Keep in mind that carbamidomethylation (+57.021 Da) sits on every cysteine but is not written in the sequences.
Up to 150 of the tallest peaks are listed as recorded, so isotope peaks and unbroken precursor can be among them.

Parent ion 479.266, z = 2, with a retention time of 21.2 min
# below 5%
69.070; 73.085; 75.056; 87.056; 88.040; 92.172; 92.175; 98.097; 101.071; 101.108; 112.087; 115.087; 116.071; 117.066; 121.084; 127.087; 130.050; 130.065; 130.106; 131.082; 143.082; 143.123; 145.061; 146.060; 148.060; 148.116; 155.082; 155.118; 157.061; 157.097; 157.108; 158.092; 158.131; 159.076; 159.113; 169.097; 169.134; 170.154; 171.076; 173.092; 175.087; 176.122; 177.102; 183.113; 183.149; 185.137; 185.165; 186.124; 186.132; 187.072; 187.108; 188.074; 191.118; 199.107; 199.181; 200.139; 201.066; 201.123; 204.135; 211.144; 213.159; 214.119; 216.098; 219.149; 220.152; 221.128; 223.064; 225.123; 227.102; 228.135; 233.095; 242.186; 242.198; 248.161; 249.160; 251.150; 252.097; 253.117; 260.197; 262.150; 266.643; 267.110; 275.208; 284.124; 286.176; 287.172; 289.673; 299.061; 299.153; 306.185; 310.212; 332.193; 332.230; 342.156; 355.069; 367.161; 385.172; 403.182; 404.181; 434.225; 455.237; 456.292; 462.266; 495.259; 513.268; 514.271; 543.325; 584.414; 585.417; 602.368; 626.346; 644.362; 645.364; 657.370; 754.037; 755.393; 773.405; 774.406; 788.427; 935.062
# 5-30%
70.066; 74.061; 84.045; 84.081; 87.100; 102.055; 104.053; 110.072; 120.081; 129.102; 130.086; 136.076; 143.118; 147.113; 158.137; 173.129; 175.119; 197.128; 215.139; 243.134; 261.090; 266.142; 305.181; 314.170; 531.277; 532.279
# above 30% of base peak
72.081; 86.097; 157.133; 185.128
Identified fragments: L/I immonium (86.10); a2 (157.13); b2 (185.13); y1-H2O (129.10); K-NH3 immonium (84.08); y5 (531.28); P immonium (70.07); y1 (147.11); y1-NH3 (130.09); y3 (305.18); E-H2O immonium (84.05); int(LE-CO) (215.14); a2 iso1 (158.14); int(LE) (243.13); E immonium (102.06); b3 (314.17); T immonium (74.06); y5 iso1 (532.28); y5 2+ (266.14); L/I immonium iso1 (87.10); y7 (773.41); y6 (644.36); int(PE) (227.10); y7 iso1 (774.41); int(PEG) (284.12); int(LP-CO) (183.15); y5-H2O (513.27); int(PE-CO) (199.11); int(LP) (211.14); int(PEGT) (385.17); int(EG) (187.07); y4 (434.23); y7-H2O (755.39); y2 (248.16); y3 iso1 (306.19); int(GT-CO) (131.08); a3 (286.18); y5 2+ iso1 (266.64); y6 iso1 (645.36); y5-H2O iso1 (514.27); y3-H2O (287.17); int(GT) (159.08); y6-H2O (626.35); y1 iso1 (148.12); int(LE-H2O) (225.12); K immonium (101.11)
Peptide candidates:
  ALELPEGTK [99%]
Mods: none
Chemical formula: C42H72N10O15
Calculated monoisotopic mass: 956.5179 Da
Matched intensity: 63%
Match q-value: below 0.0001
Protein: UvrABC system protein A (uvrA, B6EM51)
Protein positions: 139-147
Taxon: Aliivibrio salmonicida
Measured neutral mass: 956.517 Da
Stretches of unproven order: A1-L2

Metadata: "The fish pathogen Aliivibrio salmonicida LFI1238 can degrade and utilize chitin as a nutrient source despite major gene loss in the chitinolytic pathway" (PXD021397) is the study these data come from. The sample is from Aliivibrio salmonicida LFI1238. Digestion enzyme: trypsin. Mass spectrometer: Q Exactive. Fragmentation method: HCD.